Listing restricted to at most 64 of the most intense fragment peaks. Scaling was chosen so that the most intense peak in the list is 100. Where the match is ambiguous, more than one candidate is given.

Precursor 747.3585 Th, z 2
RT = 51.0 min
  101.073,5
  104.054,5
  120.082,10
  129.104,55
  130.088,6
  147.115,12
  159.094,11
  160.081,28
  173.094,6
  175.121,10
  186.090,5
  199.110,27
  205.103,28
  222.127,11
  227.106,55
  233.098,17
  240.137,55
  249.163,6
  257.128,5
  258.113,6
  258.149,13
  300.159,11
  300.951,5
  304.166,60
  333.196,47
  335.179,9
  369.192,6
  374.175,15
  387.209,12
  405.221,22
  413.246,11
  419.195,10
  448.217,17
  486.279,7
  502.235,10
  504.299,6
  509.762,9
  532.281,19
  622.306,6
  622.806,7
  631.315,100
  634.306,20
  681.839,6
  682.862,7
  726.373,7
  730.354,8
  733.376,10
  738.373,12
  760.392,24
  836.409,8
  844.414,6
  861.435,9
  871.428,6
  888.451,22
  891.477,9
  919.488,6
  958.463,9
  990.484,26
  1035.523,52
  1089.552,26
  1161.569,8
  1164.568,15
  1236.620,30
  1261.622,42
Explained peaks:
mz,ion
175.121,y1 +R
304.166,y2 +E
419.195,y3 +D
532.281,y4 +L
760.392,y6 +EV
888.451,y7 +Q
1035.523,y8 +F
1164.568,y9 +E
1261.622,y10 +P
631.315,y10^2
681.839,y11^2 +T
233.098,b2 +MT
871.428,y7-NH3
622.306,y10-H2O^2
622.806,y10-NH3^2
205.103,a2
374.175,internal PEF
502.235,internal PEFQ
730.354,internal PEFQEV
101.073,Q immonium
104.054,M immonium
120.082,F immonium
Top candidate: MTPEFQEVLDER, high, 99%
Modifications: none
Calculated mass: 1492.6868 Da
Intensity explained: 42%
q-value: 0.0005
Stretches of unproven order: E7-V8

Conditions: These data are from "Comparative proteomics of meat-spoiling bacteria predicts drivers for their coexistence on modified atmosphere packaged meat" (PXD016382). Conditions of this sample: material: bacterial cells; medium: meat simulation medium; time: exponential growth phase. Enzyme: trypsin. Fragmentation was carried out by HCD, with Q Exactive HF-X as the instrument.